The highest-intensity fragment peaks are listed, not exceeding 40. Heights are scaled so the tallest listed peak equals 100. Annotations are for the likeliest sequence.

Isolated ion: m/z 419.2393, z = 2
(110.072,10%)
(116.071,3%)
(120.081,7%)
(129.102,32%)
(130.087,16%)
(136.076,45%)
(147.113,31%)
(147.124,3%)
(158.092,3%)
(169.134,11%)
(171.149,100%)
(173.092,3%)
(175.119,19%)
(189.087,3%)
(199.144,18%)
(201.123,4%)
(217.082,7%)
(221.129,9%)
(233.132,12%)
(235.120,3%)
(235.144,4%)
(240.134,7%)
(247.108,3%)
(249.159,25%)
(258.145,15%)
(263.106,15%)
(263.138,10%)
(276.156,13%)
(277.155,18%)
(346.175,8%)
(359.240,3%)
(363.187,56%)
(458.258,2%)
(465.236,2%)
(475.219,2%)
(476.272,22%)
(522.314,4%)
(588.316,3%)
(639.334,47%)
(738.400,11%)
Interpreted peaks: 129.102 is y1-H2O | 130.087 is y1-NH3 | 136.076 is imm Y | 147.113 is y1 | 171.149 is a2 | 189.087 is internal SE-CO | 199.144 is b2 | 201.123 is internal LS | 217.082 is internal SE | 235.144 is internal VY-CO | 249.159 is internal YL-CO | 258.145 is y2-H2O | 263.138 is internal VY | 276.156 is y2 | 277.155 is internal YL | 363.187 is y3 | 458.258 is y4-H2O | 476.272 is y4 | 639.334 is y5 | 738.400 is y6
Best hit: VVYLSEK
Chance of being right: 0.99
Chemical formula: C39H64N8O12
Theoretical neutral mass: 836.4644 Da
Share of listed intensity explained: 79%
Backbone bonds with an ion: 6 of 6
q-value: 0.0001
Taxon: Neurospora crassa
Residues the ladder does not order: none

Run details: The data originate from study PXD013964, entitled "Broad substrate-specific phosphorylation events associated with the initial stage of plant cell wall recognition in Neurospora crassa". The sample was prepared from Neurospora crassa. Conditions of this sample: strain: FGSC 2489; genotype: wild type; medium: Vogel's salts, pre-grown on 2% sucrose; treatment: glucomannodextrins; dose: 2 mM; time: 2 minute. For digestion, trypsin was used. The instrument used was Q Exactive.